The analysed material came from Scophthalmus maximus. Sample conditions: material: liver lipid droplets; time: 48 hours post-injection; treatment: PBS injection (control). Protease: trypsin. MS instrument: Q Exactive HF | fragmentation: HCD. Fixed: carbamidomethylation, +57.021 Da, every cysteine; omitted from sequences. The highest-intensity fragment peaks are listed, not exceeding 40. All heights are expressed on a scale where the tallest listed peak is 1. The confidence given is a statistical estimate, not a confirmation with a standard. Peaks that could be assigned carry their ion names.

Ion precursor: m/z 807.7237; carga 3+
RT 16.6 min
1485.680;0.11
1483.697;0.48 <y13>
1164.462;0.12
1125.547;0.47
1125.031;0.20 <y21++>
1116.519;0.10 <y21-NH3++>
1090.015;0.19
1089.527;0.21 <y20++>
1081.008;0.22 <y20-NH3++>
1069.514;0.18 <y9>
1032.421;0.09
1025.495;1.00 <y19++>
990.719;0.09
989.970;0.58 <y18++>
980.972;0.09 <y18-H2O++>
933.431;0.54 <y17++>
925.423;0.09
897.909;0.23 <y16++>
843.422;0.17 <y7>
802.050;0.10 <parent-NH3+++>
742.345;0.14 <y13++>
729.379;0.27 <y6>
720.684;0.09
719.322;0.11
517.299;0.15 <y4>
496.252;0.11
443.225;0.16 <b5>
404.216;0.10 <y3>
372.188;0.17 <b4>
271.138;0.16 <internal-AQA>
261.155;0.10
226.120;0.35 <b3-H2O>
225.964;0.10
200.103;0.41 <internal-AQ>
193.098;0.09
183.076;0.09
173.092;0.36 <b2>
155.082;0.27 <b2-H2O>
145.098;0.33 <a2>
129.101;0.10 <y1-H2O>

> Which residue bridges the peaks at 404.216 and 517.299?
The match is leucine or isoleucine (L/I): gap 113.083, residue mass 113.084.

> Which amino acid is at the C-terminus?
Lysine (K)

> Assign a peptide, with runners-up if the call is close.
ATAQALASSHPETSPENPDLQEK
Probability: 0.99

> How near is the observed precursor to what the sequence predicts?
The theoretical m/z is 807.7225, which gives an error of +1.5 ppm.

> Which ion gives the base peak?
The ion observed at m/z 1025.495 is y19++. It represents the last 19 residues (ALASSHPETSPENPDLQEK), charge 2+.

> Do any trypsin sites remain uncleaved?
No, none.